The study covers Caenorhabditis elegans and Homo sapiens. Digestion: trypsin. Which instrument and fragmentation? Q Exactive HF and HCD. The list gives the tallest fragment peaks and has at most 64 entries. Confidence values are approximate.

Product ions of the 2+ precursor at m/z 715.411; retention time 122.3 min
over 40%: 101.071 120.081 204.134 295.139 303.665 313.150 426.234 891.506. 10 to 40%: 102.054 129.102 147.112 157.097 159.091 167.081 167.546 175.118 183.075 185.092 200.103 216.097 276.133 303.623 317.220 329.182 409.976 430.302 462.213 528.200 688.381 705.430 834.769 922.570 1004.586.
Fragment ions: 101.071 is Imm-Q | 120.081 is Imm-F | 129.102 is y1-H2O | 147.112 is y1 | 157.097 is a2 | 159.091 is Imm-W | 167.081 is b2-H2O | 185.092 is b2 | 204.134 is y2 | 216.097 is int SQ | 276.133 is int FQ | 295.139 is b3-H2O | 313.150 is b3 | 317.220 is y3 | 329.182 is int SQL | 426.234 is b4 | 430.302 is y4 | 462.213 is int WFQ | 705.430 is y6 | 891.506 is y7 | 1004.586 is y8
Matches:
1. PSQLLWFQLLGK (0.99)
Calculated monoisotopic mass: 1428.8129 Da; Matched intensity: 71%; Protein match: Protein C3orf33 (C3orf33, Q6P1S2); Order taken from the database: P1-S2, F7-Q8